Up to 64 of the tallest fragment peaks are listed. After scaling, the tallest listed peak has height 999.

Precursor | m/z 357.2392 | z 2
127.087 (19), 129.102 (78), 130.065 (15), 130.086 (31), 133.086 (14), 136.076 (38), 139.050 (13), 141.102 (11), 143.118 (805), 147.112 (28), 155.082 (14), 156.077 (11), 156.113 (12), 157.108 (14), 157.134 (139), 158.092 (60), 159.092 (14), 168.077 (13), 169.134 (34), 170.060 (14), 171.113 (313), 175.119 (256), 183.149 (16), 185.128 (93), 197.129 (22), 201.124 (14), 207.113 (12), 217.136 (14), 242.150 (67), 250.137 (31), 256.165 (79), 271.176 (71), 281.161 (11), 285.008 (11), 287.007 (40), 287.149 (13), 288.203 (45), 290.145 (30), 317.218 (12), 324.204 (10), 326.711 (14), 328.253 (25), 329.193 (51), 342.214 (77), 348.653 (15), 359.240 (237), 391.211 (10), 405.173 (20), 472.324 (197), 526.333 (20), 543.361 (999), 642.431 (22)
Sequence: AVAIALR [0.99]
Modified residues: none
Molecular formula: C32H60N10O8
Theoretical neutral mass: 712.4596 Da
Mass error: +6.0 ppm
Matched intensity: 83%
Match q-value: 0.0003
Identified fragments: 175.119 (y1) | 288.203 (y2) | 359.240 (y3) | 472.324 (y4) | 543.361 (y5) | 642.431 (y6) | 171.113 (b2) | 242.150 (b3) | 157.108 (y1-H2O) | 158.092 (y1-NH3) | 271.176 (y2-NH3) | 342.214 (y3-NH3) | 526.333 (y5-NH3) | 143.118 (a2) | 157.134 (internal AI-CO) | 185.128 (internal AI) | 256.165 (internal AIA)

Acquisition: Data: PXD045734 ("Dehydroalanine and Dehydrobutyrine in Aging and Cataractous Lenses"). Species sampled: Homo sapiens. The study quantifies dehydroalanine and dehydrobutyrine modifications on human lens proteins as a function of donor age and age-related nuclear cataract. Lenses from donors of different age groups, with or without cataract, were dissected into regions and fractionated by solubility before label-free proteomics. Sample conditions: material: lens fiber cells; extract: urea-insoluble fraction; lens region: outer nucleus. Enzyme used for proteolysis: trypsin. Acquisition: HCD on Q Exactive.